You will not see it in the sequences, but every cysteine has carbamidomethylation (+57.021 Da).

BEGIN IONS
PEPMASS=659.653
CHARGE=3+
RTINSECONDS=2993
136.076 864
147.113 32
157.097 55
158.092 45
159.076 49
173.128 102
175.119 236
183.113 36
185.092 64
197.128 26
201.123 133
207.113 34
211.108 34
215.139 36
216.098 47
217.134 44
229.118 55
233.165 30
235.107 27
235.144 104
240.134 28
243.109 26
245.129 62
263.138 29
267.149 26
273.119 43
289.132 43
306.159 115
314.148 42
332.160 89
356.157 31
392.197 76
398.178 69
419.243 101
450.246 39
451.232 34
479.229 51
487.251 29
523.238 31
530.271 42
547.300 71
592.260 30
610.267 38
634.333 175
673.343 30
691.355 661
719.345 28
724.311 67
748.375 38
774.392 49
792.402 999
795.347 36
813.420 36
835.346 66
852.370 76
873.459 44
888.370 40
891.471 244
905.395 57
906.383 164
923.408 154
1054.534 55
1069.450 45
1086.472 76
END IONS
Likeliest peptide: SPFFMNAGAYVTGSQLMR
Confidence in the match: secure
Alternatives: none found
Chemical formula: C88H133N23O25S2
Explained intensity: 91%
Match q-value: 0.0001
Residues the ladder does not order: S1-P2
Peak labels: y1 at 175.119 | y2 at 306.159 | y3 at 419.243 | y4 at 547.300 | y5 at 634.333 | y6 at 691.355 | y7 at 792.402 | y8 at 891.471 | y9 at 1054.534 | b2 at 185.092 | b3 at 332.160 | b4 at 479.229 | b5 at 610.267 | b6 at 724.311 | b7 at 795.347 | b8 at 852.370 | b9 at 923.408 | b10 at 1086.472 | y1-NH3 at 158.092 | y2-NH3 at 289.132 | y4-NH3 at 530.271 | y6-H2O at 673.343 | y7-H2O at 774.392 | y8-H2O at 873.459 | b3-H2O at 314.148 | b5-H2O at 592.260 | b8-NH3 at 835.346 | b9-H2O at 905.395 | b9-NH3 at 906.383 | b10-NH3 at 1069.450 | a2 at 157.097 | a4 at 451.232 | internal TG at 159.076 | internal VT-CO at 173.128 | internal VT-H2O at 183.113 | internal VT at 201.123 | internal AY-CO at 207.113 | internal SQ at 216.098 | internal PF-CO at 217.134 | internal AY at 235.107 | internal YV-CO at 235.144 | internal NAG at 243.109 | internal PF at 245.129 | internal YV at 263.138 | internal GSQ at 273.119 | internal PFF at 392.197 | internal PFFM at 523.238 | imm(Y) at 136.076

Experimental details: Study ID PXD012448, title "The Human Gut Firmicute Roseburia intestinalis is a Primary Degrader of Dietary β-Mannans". Material from Roseburia intestinalis L1-82 was analysed. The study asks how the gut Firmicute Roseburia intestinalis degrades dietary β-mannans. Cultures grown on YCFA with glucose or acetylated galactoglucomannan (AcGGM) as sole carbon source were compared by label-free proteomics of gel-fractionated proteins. The sample: strain: L1-82; genome: PRJNA30005; medium: YCFA with 0.5% glucose; time: mid-exponential phase. The digestion used trypsin. Spectra were acquired by HCD fragmentation; the instrument was Q Exactive.